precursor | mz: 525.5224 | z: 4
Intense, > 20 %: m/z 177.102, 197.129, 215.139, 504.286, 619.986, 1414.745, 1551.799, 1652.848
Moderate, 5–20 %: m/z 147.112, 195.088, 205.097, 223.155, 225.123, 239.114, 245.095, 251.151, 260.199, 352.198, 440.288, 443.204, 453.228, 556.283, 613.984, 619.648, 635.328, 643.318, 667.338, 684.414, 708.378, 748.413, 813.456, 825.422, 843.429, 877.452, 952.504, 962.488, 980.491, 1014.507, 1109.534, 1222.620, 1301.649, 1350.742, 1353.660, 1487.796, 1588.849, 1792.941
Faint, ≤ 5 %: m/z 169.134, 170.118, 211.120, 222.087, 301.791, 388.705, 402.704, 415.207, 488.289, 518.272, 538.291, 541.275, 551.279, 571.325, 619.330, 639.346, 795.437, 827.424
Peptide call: EIGFTHISLSHELMPM(ox)IK
P(correct): 70%
Not ruled out: EIGFTHISLSHELM(ox)PMIK (prob. 30%)
The fragments leave the site open.
Observed mass: 2098.060 Da
Identified fragments, taking the likeliest candidate: y1 (147.112); a2 (215.139); b2-H2O (225.123); y2 (260.199); internal THI (352.198); y4-CH4SO (440.288); internal GFTH (443.204); y4 (504.286); y9++ (551.279); y5-CH4SO (571.325); y16+++ (619.648); y5 (635.328); b12-H2O++ (667.338); y6-CH4SO (684.414); y6 (748.413); y7-CH4SO (813.456); y7 (877.452); y8 (1014.507); b11 (1222.620); y11 (1301.649); y12-CH4SO (1350.742); y12 (1414.745); y13-CH4SO (1487.796); y13 (1551.799); y14-CH4SO (1588.849); y14 (1652.848); y16-CH4SO (1792.941)

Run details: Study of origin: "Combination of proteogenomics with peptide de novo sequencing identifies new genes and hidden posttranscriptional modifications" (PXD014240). The sample is from Sordaria macrospora. Sample conditions: strain: R19027 (wild type); genotype: wild type; genome: PRJNA391581; material: mycelium; time: 7 days; medium: BMM liquid medium; method: trypsin digestion, pH 8. enzyme=trypsin.